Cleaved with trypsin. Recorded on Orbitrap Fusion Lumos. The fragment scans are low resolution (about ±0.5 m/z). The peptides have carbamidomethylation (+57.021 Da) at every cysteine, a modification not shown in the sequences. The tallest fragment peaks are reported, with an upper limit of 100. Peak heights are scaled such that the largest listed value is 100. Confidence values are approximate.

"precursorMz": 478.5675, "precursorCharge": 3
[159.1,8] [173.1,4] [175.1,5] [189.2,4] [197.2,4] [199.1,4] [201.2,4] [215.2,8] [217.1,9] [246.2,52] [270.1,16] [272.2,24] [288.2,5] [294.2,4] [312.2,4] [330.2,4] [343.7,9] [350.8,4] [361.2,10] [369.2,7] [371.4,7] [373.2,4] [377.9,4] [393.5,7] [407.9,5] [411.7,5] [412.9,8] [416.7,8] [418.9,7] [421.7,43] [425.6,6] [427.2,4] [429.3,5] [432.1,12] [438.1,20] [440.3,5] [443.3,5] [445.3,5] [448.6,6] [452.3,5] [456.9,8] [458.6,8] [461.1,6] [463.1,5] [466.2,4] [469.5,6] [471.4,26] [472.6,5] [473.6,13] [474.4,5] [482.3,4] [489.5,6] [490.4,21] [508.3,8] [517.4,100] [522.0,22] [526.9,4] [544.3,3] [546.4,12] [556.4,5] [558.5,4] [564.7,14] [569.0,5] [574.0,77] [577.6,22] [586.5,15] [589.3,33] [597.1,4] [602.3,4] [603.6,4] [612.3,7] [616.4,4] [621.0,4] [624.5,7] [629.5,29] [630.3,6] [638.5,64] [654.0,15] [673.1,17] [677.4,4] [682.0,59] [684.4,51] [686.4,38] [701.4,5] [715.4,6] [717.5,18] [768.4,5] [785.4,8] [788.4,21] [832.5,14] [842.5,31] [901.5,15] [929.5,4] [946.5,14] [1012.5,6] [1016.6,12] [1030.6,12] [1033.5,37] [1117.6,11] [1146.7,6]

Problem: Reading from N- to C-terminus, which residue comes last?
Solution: Arginine, R.

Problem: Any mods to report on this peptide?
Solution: No, none.

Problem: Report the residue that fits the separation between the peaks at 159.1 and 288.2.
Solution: The separation is 129.1, consistent with glutamate (E) at residue mass 129.0.

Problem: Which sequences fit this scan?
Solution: ASEISNDKVEDAR, 0.99

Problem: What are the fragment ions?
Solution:
159.1 → b2
175.1 → y1
246.2 → y2
270.1 → b3-H2O
288.2 → b3
361.2 → y3
416.7 → y7++
490.4 → y4
508.3 → y9-H2O++
517.4 → y9++
574.0 → y10++
589.3 → y5
602.3 → b6
629.5 → y11-H2O++
638.5 → y11++
673.1 → y12-H2O++
682.0 → y12++
717.5 → y6
832.5 → y7
946.5 → y8
1016.6 → y9-NH3
1033.5 → y9
1146.7 → y10

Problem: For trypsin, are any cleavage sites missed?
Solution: 1 found, after K8.

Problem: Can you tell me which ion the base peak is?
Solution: Ion: y9++. m/z: 517.4. Corresponds to the last 9 residues (SNDKVEDAR), charge 2+.

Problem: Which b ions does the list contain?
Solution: b2, b3 and b6.